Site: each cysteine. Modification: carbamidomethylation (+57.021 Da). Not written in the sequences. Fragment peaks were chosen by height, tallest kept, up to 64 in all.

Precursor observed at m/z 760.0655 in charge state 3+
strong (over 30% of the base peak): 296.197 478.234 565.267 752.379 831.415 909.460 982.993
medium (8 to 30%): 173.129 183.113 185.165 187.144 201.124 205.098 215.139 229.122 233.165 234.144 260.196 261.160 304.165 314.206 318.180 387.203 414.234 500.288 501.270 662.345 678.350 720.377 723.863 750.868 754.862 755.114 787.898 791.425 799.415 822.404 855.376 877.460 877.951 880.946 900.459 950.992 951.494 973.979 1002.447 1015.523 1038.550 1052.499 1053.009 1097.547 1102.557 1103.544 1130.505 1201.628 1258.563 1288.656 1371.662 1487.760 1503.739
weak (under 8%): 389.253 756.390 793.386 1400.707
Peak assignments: 234.144 y2 | 478.234 y4 | 565.267 y5 | 678.350 y6 | 791.425 y7 | 1015.523 y9 | 1102.557 y10 | 1201.628 y11 | 1288.656 y12 | 723.863 y14 2+ | 1503.739 y15 | 752.379 y15 2+ | 787.898 y16 2+ | 831.415 y17 2+ | 880.946 y18 2+ | 909.460 y19 2+ | 982.993 y20 2+ | 201.124 b2 | 314.206 b3 | 1487.760 b16 | 414.234 y4-CH4SO | 501.270 y5-CH4SO | 720.377 y15-CH4SO 2+ | 799.415 y17-CH4SO 2+ | 822.404 y17-H2O 2+ | 877.460 y19-CH4SO 2+ | 900.459 y19-H2O 2+ | 950.992 y20-CH4SO 2+ | 973.979 y20-H2O 2+ | 183.113 b2-H2O | 296.197 b3-H2O | 500.288 b5-H2O | 173.129 a2 | 187.144 TI-CO internal | 205.098 FG internal | 215.139 TI internal | 233.165 IF-CO internal | 261.160 IF internal | 304.165 FGV internal | 318.180 IFG internal | 951.494 y20-CH4SO 2+ isotope
Match: VTIFGVSAGGTSVSSHILSPM(ox)SK (almost certain, 99%)
Formula: C99H164N26O33S; Calculated monoisotopic mass: 2277.1675 Da; Matched intensity: 78%; Cleavages seen: 17 of 22; Neutral mass: 2277.175 Da; Order taken from the database: V1-T2, G10-T11, S15-H16, P20-M21, S22-K23

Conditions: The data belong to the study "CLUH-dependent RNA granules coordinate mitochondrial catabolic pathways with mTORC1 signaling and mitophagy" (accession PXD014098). The sample was obtained from Mus musculus. Recorded for this sample: material: primary hepatocytes; genotype: liver-specific Cluh knockout. Proteins were digested with trypsin. Acquired on Q Exactive with HCD.